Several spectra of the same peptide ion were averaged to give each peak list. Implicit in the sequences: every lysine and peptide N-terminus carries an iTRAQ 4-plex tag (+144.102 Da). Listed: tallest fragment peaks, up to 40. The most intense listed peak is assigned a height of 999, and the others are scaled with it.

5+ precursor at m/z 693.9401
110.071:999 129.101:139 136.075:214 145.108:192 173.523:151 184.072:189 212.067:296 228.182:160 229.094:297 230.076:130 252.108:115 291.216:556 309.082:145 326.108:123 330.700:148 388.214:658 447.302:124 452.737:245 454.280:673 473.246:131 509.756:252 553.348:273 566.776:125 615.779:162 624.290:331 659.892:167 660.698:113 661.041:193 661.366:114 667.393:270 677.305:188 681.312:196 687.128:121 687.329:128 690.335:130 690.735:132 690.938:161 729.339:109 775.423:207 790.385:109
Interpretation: KENDENNDNNTNNNNDKIEHNVYK
Certainty: 0.99
Other candidates: nothing close
Modified residues: only the fixed ones
Chemical formula: C131[13C]12H225N43[15N]4O53
Monoisotopic mass: 3464.6640 Da
Matched intensity: 70%
Bond coverage: 12 of 23
Residues whose order the peaks leave open: K1-N3, N10-D16, K17-H20
Fragment matches:
  110.071 imm H
  136.075 imm Y
  145.108 whole tag
  229.094 int(NN)
  230.076 int(ND)
  252.108 int(HN)
  291.216 y1
  330.700 b3(2+)
  388.214 b4(2+)
  452.737 b5(2+)
  454.280 y2
  509.756 b6(2+)
  553.348 y3
  566.776 b7(2+)
  615.779 b8-NH3(2+)
  624.290 b8(2+)
  659.892 y8(2+)
  667.393 y4
  681.312 b9(2+)
  690.335 precursor-H2O(5+)
  729.339 b10-H2O(2+)
  775.423 b4

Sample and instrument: Derived from Plasmodium falciparum. Peptide fragmentation: HCD.